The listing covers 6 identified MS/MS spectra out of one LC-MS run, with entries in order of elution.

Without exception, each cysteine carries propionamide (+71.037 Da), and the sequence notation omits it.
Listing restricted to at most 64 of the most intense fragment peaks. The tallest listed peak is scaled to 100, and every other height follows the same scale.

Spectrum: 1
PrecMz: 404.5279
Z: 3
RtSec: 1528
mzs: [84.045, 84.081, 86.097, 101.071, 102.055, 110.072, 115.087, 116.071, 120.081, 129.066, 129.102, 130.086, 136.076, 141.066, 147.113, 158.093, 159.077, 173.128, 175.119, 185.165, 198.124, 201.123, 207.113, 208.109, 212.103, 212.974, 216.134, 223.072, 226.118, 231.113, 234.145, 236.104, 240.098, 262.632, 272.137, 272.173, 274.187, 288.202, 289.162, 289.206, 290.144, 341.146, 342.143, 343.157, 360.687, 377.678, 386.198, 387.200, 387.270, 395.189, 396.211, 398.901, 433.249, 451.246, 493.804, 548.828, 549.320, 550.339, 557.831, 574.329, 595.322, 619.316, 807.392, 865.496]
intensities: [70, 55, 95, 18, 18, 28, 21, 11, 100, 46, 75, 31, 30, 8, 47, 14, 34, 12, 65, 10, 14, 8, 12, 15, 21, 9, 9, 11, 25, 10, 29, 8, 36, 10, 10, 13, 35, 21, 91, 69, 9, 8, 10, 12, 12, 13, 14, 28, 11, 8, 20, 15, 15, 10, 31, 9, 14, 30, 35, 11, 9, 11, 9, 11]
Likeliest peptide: EQFSTSHTFK (90%)
Calculated mass: 1210.5619 Da
Explained intensity: 32%
Fragment assignments: 147.113 is y1; 619.316 is y5; 360.687 is y6^2; 807.392 is y7; 129.102 is y1-H2O; 130.086 is y1-NH3; 240.098 is b2-H2O; 102.055 is a1; 84.045 is immonium E-H2O; 84.081 is immonium K-NH3; 101.071 is immonium Q; 110.072 is immonium H; 120.081 is immonium F

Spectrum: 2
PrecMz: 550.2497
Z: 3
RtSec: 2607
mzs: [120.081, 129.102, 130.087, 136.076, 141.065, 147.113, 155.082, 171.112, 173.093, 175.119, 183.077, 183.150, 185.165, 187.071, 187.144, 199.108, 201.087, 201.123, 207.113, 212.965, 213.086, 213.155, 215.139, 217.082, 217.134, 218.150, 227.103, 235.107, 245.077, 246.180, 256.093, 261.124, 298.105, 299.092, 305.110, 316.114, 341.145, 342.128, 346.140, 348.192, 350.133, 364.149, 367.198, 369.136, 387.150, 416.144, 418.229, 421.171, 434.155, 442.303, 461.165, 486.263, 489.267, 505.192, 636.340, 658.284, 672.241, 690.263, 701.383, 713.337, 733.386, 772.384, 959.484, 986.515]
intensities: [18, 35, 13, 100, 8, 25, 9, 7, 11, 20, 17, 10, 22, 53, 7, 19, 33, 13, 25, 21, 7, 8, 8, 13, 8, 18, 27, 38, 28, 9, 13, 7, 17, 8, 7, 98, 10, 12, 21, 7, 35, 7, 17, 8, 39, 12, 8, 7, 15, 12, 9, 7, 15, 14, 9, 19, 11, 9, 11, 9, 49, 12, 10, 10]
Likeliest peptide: EADGSETPEPFAAEAK (99%)
Calculated mass: 1647.7264 Da
Explained intensity: 36%
Fragment assignments: 147.113 is y1; 218.150 is y2; 418.229 is y4; 489.267 is y5; 636.340 is y6; 733.386 is y7; 367.198 is y7^2; 959.484 is y9; 201.087 is b2; 316.114 is b3; 690.263 is b7; 129.102 is y1-H2O; 130.087 is y1-NH3; 201.123 is y2-NH3; 183.077 is b2-H2O; 298.105 is b3-H2O; 672.241 is b7-H2O; 173.093 is a2; 120.081 is immonium F

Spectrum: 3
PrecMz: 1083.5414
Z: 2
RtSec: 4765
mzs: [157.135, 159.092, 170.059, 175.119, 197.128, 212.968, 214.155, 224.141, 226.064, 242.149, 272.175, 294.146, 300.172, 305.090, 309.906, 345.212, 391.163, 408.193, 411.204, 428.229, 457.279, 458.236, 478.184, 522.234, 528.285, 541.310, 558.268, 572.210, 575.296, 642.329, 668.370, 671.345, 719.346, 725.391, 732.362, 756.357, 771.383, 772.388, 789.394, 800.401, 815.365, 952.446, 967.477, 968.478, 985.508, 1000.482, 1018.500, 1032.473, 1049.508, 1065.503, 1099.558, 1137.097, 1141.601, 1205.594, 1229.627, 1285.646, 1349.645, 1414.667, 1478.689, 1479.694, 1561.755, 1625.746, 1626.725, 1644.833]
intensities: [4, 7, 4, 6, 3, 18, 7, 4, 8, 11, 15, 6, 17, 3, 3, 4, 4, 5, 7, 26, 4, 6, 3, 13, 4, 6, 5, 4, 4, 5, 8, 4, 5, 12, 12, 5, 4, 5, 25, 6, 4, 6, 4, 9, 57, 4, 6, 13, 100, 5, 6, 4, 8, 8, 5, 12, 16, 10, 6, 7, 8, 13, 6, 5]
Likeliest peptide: WLQLFEGSGVPYGPINNM[Oxidation]K (99%)
Calculated mass: 2165.0616 Da
Explained intensity: 76%
Fragment assignments: 294.146 is y2; 408.193 is y3; 522.234 is y4; 732.362 is y6; 789.394 is y7; 952.446 is y8; 1049.508 is y9; 1205.594 is y11; 1349.645 is y13; 1478.689 is y14; 1625.746 is y15; 300.172 is b2; 428.229 is b3; 541.310 is b4; 1018.500 is b9; 1644.833 is b15; 391.163 is y3-NH3; 458.236 is y4-CH4SO; 668.370 is y6-CH4SO; 725.391 is y7-CH4SO; 985.508 is y9-CH4SO; 1032.473 is y9-NH3; 1141.601 is y11-CH4SO; 1285.646 is y13-CH4SO; 1561.755 is y15-CH4SO; 411.204 is b3-NH3; 671.345 is b5-NH3; 800.401 is b6-NH3; 1000.482 is b9-H2O; 1099.558 is b10-H2O; 272.175 is a2; 197.128 is VP internal; 214.155 is LQ-CO internal; 242.149 is LQ internal; 159.092 is immonium W; 1479.694 is y14 13C

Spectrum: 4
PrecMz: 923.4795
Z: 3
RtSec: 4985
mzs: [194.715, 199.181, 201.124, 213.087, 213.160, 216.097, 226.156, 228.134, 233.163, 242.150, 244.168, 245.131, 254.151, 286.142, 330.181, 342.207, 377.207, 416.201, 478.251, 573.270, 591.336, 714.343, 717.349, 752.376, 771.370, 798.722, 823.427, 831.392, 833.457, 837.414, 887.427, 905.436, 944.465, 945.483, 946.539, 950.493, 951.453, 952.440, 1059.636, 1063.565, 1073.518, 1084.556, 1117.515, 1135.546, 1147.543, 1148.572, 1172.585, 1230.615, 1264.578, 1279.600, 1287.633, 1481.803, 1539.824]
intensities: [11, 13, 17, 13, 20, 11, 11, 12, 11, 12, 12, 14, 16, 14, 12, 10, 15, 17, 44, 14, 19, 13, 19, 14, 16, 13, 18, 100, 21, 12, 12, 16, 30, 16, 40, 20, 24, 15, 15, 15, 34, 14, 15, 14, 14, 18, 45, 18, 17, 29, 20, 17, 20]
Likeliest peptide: LVEM[Oxidation]GPAGAQFLGPVIVEIPHFGSMR (90%)
Calculated mass: 2767.4190 Da
Explained intensity: 39%
Fragment assignments: 831.392 is y7; 416.201 is y7^2; 944.465 is y8; 1073.518 is y9; 1172.585 is y10; 1481.803 is y13; 1063.565 is y20^2; 213.160 is b2; 342.207 is b3; 714.343 is b7; 771.370 is b8; 1117.515 is b11; 1230.615 is b12; 1287.633 is b13; 952.440 is b10-H2O; 254.151 is GPV internal

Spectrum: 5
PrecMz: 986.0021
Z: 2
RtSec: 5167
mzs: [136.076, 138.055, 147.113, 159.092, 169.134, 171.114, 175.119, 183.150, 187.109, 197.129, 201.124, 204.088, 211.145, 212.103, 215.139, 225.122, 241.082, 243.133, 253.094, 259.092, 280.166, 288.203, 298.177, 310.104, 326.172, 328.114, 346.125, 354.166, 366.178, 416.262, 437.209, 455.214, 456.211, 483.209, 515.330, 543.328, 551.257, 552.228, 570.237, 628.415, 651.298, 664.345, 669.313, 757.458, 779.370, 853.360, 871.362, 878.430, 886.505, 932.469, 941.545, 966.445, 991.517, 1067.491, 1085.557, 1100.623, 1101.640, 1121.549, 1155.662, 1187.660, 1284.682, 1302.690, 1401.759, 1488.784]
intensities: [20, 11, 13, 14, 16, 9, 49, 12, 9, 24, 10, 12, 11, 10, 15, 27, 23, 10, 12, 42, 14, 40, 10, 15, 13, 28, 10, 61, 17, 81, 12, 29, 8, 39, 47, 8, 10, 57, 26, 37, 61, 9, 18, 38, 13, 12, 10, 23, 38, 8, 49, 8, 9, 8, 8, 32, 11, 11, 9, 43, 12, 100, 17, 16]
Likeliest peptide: [Gln->pyro-Glu]-QLEESVDSLTEELVQLR (99%)
Calculated mass: 1969.9844 Da
Explained intensity: 74%
Fragment assignments: 175.119 is y1; 288.203 is y2; 416.262 is y3; 515.330 is y4; 628.415 is y5; 757.458 is y6; 886.505 is y7; 1100.623 is y9; 1187.660 is y10; 1302.690 is y11; 1401.759 is y12; 1488.784 is y13; 225.122 is b2; 354.166 is b3; 483.209 is b4; 570.237 is b5; 669.313 is b6; 871.362 is b8; 1284.682 is y11-H2O; 552.228 is b5-H2O; 651.298 is b6-H2O; 853.360 is b8-H2O; 966.445 is b9-H2O; 1067.491 is b10-H2O; 197.129 is a2; 326.172 is a3; 455.214 is a4; 187.109 is SV internal; 201.124 is SL internal; 215.139 is LT internal; 241.082 is EE-H2O internal; 243.133 is LE internal; 259.092 is EE internal; 328.114 is EES-H2O internal; 346.125 is EES internal

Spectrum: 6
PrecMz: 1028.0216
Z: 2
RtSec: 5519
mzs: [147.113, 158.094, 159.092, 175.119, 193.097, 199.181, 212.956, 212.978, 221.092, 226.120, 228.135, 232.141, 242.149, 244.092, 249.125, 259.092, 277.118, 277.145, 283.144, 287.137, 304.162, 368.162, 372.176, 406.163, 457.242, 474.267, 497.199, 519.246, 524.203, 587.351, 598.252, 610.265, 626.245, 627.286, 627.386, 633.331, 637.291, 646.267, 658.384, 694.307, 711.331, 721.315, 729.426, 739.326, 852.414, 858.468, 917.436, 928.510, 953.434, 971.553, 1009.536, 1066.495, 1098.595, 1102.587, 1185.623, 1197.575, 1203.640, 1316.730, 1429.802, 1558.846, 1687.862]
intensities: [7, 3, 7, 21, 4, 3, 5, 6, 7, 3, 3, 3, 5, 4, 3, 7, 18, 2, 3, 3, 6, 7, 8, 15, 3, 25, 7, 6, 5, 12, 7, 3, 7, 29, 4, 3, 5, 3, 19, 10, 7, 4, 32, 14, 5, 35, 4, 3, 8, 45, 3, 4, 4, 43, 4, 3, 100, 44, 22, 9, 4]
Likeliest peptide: GYFEELITMLEAALGLER (90%)
Calculated mass: 2054.0394 Da
Explained intensity: 81%
Fragment assignments: 175.119 is y1; 304.162 is y2; 474.267 is y4; 587.351 is y5; 658.384 is y6; 729.426 is y7; 858.468 is y8; 971.553 is y9; 1102.587 is y10; 1203.640 is y11; 1316.730 is y12; 1429.802 is y13; 1558.846 is y14; 221.092 is b2; 368.162 is b3; 497.199 is b4; 626.245 is b5; 739.326 is b6; 852.414 is b7; 1197.575 is b10; 158.094 is y1-NH3; 287.137 is y2-NH3; 457.242 is y4-NH3; 1185.623 is y11-H2O; 721.315 is b6-H2O; 1066.495 is b9-H2O; 193.097 is a2; 598.252 is a5; 711.331 is a6; 242.149 is ALG internal; 249.125 is FE-CO internal; 259.092 is EE internal; 277.118 is FE internal; 372.176 is EEL internal; 406.163 is FEE internal; 519.246 is FEEL internal

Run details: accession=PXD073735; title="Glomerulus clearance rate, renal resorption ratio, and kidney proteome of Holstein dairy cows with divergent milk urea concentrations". Organism: Bos taurus. Digested with trypsin. Analysis was carried out on Q Exactive HF.